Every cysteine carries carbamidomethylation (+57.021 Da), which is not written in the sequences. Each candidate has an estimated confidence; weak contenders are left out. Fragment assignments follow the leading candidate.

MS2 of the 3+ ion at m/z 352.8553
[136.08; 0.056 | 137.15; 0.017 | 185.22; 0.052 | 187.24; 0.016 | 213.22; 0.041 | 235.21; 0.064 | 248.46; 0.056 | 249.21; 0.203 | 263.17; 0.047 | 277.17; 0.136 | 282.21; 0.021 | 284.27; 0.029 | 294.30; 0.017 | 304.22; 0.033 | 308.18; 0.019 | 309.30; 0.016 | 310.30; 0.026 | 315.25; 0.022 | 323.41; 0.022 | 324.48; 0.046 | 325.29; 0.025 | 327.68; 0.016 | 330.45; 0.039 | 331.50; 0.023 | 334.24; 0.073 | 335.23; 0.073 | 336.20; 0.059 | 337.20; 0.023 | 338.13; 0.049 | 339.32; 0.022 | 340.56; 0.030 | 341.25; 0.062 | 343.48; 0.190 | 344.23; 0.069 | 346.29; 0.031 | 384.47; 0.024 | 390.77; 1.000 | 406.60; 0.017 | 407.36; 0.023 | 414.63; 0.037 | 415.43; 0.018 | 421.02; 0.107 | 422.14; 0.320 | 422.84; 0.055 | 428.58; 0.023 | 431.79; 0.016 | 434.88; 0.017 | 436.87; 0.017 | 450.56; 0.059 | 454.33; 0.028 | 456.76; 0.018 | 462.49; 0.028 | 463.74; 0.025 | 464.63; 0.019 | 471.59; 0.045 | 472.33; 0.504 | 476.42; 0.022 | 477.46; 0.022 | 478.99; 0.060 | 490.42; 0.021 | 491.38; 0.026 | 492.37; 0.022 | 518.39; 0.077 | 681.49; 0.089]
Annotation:
| m/z | ion |
|---|---|
| 310.30 | y2 +YK |
| 518.39 | y4 +AH |
| 681.49 | y5 +Y |
| 390.77 | y6++ +V |
| 472.33 | y7++ +Y |
| 277.17 | b2 +LY |
| 249.21 | a2 |
| 136.08 | imm Y |
Call: LYVYAHYK
Assignment confidence: high
PTMs: none
Theoretical neutral mass: 1055.5440 Da
Error: +0.1 ppm
Cleavages seen: 5 of 7
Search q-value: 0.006
Protein match: Ribonucleoside-diphosphate reductase (nrdE, A0A0H3KF30)
Protein's organism: Staphylococcus aureus
Precursor neutral mass: 1055.544 Da
Stretches of unproven order: A5-H6, Y7-K8

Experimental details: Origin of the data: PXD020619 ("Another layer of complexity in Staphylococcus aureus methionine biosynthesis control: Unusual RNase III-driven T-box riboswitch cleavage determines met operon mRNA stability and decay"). The origin of the sample is Staphylococcus aureus subsp. aureus str. Newman. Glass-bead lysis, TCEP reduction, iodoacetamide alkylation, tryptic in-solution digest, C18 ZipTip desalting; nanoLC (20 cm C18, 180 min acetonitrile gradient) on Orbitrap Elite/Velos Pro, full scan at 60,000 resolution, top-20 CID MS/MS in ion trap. Digest: trypsin. Fragmentation used: CID. Fragments were measured at unit resolution, so match them within 0.5 m/z.